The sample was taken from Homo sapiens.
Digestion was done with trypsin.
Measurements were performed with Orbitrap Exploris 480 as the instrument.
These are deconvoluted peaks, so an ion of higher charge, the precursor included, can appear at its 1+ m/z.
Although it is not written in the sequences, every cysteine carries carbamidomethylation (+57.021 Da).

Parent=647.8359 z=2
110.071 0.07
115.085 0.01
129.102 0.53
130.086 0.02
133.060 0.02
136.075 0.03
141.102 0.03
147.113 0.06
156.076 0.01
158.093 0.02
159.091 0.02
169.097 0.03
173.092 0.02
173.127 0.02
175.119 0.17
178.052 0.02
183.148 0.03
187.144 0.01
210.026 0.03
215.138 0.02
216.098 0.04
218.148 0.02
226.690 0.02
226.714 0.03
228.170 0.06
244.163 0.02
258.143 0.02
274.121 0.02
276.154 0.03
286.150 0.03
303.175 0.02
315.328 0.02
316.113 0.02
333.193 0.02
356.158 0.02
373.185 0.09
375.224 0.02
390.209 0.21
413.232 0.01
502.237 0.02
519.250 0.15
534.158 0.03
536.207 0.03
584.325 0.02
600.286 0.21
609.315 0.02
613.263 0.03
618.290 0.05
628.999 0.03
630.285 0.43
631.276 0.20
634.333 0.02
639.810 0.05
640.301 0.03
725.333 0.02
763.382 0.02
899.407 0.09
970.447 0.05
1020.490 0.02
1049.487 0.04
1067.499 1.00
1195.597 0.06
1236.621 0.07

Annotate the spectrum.
y1-H2O: 129.10
y1-NH3: 130.09
y1: 147.11
y2: 218.15
b2: 228.17
y9: 899.41
y10: 970.45
y11-H2O: 1049.49
y11: 1067.50
y12: 1195.60

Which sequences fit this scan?
VKPASSSFGSEAK, 99%